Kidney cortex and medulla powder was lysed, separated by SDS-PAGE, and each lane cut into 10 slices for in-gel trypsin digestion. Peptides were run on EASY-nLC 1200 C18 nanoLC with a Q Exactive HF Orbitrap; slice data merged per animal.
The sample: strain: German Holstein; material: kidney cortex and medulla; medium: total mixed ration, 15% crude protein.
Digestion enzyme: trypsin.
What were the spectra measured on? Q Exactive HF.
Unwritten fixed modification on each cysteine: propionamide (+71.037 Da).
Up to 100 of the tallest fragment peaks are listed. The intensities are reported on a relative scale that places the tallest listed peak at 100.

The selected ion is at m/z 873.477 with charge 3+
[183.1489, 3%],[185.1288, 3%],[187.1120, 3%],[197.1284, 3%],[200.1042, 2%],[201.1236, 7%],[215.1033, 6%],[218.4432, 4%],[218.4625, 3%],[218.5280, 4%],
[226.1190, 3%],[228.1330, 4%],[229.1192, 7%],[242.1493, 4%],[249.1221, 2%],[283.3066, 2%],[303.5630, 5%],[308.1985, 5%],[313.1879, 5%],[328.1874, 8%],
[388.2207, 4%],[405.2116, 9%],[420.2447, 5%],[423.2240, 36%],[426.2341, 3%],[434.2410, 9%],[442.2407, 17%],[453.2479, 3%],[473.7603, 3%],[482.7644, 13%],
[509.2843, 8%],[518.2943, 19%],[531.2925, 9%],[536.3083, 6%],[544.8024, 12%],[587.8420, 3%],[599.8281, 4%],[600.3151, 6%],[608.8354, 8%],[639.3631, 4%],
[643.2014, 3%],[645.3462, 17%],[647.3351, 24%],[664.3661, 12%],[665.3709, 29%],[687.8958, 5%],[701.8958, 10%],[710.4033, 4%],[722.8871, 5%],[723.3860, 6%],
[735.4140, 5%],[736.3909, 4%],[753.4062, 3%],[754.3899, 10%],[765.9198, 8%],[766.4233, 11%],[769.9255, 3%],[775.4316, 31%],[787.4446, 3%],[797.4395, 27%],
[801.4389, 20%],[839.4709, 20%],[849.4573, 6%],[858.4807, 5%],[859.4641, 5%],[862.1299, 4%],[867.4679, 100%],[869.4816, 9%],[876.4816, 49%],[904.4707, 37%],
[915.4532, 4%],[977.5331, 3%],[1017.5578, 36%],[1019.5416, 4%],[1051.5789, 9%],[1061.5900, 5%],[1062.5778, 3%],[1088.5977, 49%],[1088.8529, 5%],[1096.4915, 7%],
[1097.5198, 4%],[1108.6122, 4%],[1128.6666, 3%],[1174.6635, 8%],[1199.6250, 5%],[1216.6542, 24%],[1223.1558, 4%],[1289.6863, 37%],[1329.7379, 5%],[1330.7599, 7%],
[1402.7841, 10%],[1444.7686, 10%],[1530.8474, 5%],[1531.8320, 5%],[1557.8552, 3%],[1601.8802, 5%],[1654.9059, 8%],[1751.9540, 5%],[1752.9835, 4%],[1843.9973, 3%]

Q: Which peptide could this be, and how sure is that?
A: {"VEGRPGASLPPLDLQALEKELTER": 0.99}

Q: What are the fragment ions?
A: internal AL = 185.13; internal QA = 200.10; a2 = 201.12; internal PGA = 226.12; b2 = 229.12; internal LQ = 242.15; internal LPP = 308.20; internal LQA = 313.19; y6²⁺ = 388.22; y3 = 405.21; internal PPLD = 423.22; internal PGASL = 426.23; b9²⁺ = 434.24; b4 = 442.24; b10-H2O²⁺ = 473.76; b10²⁺ = 482.76; y8²⁺ = 509.28; y4 = 518.29; b11²⁺ = 531.29; internal PPLDL = 536.31; y9²⁺ = 544.80; b12²⁺ = 587.84; y10-H2O²⁺ = 599.83; y10-NH3²⁺ = 600.32; y10²⁺ = 608.84; b13²⁺ = 645.35; y5 = 647.34; internal PPLDLQ = 664.37; y11²⁺ = 665.37; b14²⁺ = 701.90; y12²⁺ = 722.89; y12²⁺ M+1 = 723.39; b8 = 754.39; b15²⁺ = 765.92; b15²⁺ M+1 = 766.42; y6 = 775.43; y22³⁺ = 797.44; b16²⁺ = 801.44; a9 = 839.47; b9-H2O = 849.46; b9 = 867.47; y15²⁺ = 876.48; y7 = 904.47; b19-H2O²⁺ = 977.53; y8 = 1017.56; b11 = 1061.59; y9 = 1088.60; b12 = 1174.66; y10-NH3 = 1199.63; y10 = 1216.65; b13 = 1289.69; y11 = 1329.74; b14 = 1402.78; y12 = 1444.77; b15 = 1530.85; y13 = 1557.86; b16 = 1601.88; y14 = 1654.91; y15 = 1751.95; b18 = 1844.00